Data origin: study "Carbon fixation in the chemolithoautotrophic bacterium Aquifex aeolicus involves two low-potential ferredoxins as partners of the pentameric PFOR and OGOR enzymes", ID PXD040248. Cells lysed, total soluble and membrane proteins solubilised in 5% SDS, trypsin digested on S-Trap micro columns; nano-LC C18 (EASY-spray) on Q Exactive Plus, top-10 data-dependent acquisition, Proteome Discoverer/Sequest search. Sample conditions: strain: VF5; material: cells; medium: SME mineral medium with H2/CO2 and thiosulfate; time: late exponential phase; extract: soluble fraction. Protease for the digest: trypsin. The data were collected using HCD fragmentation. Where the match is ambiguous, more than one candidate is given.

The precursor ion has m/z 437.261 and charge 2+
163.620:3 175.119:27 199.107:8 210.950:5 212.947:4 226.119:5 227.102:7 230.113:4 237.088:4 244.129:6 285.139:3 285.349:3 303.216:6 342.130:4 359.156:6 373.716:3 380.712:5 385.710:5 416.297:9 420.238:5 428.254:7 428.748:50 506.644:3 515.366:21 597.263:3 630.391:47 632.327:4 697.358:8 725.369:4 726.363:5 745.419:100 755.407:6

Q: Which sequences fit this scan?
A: KDDVIKR
Confidence: very strong, 99%
Close rivals: none found

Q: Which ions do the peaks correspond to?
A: 175.119 y1 | 303.216 y2 | 416.297 y3 | 515.366 y4 | 630.391 y5 | 745.419 y6 | 244.129 b2 | 359.156 b3 | 226.119 b2-H2O | 227.102 b2-NH3 | 342.130 b3-NH3 | 428.254 parent-H2O++ | 428.748 parent-NH3++

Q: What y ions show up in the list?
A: y1, y2, y3, y4, y5 and y6.

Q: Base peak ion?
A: m/z 745.419 is due to y6, that is, the last 6 residues (DDVIKR), charge 1+.

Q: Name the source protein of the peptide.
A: CRISPR type III-associated protein domain-containing protein (aq_380, O66701), residues 208 to 214.